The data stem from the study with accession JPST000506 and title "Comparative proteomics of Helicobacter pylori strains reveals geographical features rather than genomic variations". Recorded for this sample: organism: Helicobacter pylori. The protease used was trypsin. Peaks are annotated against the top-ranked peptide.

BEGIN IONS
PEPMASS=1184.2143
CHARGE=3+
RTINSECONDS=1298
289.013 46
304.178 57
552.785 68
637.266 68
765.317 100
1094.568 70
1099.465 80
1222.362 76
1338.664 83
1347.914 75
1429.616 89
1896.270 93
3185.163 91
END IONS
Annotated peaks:
y5 637.266
y6 765.317
b12 1429.616
b9-18 1099.465
Sequence: DNETFHLMEQLATQGAEANISMQLIQM(ox)EGER, weak
Observed mass: 3549.621 Da